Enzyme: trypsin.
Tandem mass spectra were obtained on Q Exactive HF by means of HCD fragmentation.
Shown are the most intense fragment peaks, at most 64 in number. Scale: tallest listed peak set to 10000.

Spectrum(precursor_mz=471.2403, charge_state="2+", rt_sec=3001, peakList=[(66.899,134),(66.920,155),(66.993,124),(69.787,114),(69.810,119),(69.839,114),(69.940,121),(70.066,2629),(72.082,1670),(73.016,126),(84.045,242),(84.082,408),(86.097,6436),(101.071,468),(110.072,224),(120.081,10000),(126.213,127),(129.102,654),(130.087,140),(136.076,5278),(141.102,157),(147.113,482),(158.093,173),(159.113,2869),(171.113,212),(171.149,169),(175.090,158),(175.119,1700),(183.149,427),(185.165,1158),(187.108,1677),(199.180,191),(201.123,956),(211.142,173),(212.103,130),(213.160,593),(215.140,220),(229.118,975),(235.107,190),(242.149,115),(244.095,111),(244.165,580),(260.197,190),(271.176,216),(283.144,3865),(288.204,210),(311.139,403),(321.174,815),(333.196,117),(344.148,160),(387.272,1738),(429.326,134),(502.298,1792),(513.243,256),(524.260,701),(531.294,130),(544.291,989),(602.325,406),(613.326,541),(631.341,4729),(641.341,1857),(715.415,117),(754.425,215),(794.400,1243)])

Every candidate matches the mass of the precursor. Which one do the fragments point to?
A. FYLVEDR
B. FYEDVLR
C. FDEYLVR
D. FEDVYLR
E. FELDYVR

Option B, FYEDVLR. b and y ions matched in the spectrum: 4 for A, 7 for B, 3 for C, 3 for D and 2 for E.

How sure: 99%
Ions assigned: 72.082 = immonium V, 84.045 = immonium E-H2O, 86.097 = immonium L/I, 120.081 = immonium F, 136.076 = immonium Y, 158.093 = y1-NH3, 175.119 = y1, 185.165 = internal VL-CO, 213.160 = internal VL, 271.176 = y2-NH3, 283.144 = a2, 288.204 = y2, 311.139 = b2, 344.148 = internal EDV, 387.272 = y3, 502.298 = y4, 613.326 = y5-H2O, 631.341 = y5, 794.400 = y6